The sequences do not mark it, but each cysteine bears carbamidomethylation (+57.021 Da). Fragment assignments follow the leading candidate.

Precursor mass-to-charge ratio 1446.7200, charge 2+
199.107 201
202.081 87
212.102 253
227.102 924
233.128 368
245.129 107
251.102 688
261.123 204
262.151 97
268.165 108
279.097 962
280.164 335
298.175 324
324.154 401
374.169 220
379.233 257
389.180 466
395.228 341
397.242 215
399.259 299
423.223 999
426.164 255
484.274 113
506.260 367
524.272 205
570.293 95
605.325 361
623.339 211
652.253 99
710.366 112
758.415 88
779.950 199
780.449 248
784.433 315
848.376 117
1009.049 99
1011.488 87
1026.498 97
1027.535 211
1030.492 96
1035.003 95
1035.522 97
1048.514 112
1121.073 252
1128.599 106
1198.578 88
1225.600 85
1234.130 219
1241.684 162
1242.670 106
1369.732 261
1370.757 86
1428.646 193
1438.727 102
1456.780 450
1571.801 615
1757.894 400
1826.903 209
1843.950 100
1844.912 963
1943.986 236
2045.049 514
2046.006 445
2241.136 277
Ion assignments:
y4	399.259
y7	784.433
y11	1128.599
y12	1241.684
y14	1369.732
y15	1456.780
y16	1571.801
y17	1757.894
y18	1844.912
y19	1943.986
y20	2045.049
y22	2241.136
y22 2+	1121.073
y24 2+	1234.130
b2	279.097
b3	426.164
b5	652.253
b7	848.376
b9	1048.514
y18-H2O	1826.903
y24-NH3 2+	1225.600
b9-H2O	1030.492
a2	251.102
internal PE-CO	199.107
internal PE	227.102
internal FP	245.129
internal PAV	268.165
internal PVT-H2O	280.164
internal PVT	298.175
internal PEP	324.154
internal FPE	374.169
internal PVTV	397.242
internal PEPV	423.223
internal PVTVS	484.274
internal PEPVT	524.272
internal PEPVTV	623.339
Best candidate: DYFPEPVTVSWN[+0.9840]SGALTSGVHTFPAVL (confidence 90%)
Monoisotopic mass: 2891.4018 Da
Explained intensity: 69%
Order not fixed by the main ion series: D1-Y2, P4-E5, P6-V7, G14-A15, T17-V20, H21-F23, P24-L27

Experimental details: The sample under study is from Homo sapiens. Serum IgG affinity-purified on desmoglein (Dsg1/Dsg3); bound and unbound fractions, heavy chains analysed, digested and run by LC-MS/MS on a Q Exactive Plus. Sample details: material: serum antibodies; extract: desmoglein affinity-purified (bound) fraction; method: LC-MS/MS, Q Exactive Plus. Tandem mass spectra were obtained by HCD.